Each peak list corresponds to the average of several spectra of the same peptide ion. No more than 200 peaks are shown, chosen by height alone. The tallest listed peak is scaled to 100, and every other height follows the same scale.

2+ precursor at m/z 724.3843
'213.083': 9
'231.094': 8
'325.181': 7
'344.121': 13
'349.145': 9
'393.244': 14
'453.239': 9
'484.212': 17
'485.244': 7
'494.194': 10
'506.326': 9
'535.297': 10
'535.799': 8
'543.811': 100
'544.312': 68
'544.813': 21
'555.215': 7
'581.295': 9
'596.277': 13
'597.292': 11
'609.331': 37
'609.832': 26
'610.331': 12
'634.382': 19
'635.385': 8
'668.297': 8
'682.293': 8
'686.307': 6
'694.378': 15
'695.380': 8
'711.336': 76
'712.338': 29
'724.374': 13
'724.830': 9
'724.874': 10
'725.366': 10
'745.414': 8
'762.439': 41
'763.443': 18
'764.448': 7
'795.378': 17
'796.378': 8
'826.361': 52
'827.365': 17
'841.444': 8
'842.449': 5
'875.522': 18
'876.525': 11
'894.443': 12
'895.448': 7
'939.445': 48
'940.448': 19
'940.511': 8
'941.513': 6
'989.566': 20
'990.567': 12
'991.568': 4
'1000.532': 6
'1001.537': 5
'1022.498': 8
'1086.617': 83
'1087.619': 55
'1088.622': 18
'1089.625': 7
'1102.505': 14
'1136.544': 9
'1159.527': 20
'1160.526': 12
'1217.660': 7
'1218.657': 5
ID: ETMPNIQQIFVK (confidence 99%)
Calculated mass: 1446.7541 Da; Explained intensity: 63%
Peak annotations: 393.244 (y3); 506.326 (y4); 634.382 (y5); 762.439 (y6); 875.522 (y7); 989.566 (y8); 1086.617 (y9); 543.811 (y9++); 1217.660 (y10); 609.331 (y10++); 231.094 (b2); 686.307 (b6); 745.414 (y6-NH3); 535.297 (y9-NH3++); 213.083 (b2-H2O); 344.121 (b3-H2O); 555.215 (b5-H2O); 668.297 (b6-H2O); 724.374 (precursor++); 325.181 (internal PNI); 453.239 (internal PNIQ); 581.295 (internal PNIQQ); 694.378 (internal PNIQQI); 535.799 (y9-NH3++ M+1); 544.312 (y9++ M+1); 544.813 (y9++ M+2); 609.832 (y10++ M+1); 610.331 (y10++ M+2); 635.385 (y5 M+1); 695.380 (internal PNIQQI M+1); 724.874 (precursor++ M+1); 725.366 (precursor++ M+2); 763.443 (y6 M+1); 764.448 (y6 M+2); 876.525 (y7 M+1); 990.567 (y8 M+1); 991.568 (y8 M+2); 1087.619 (y9 M+1); 1088.622 (y9 M+2); 1089.625 (y9 M+3); 1218.657 (y10 M+1)

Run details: The analysed material came from Zea mays. These are CID spectra.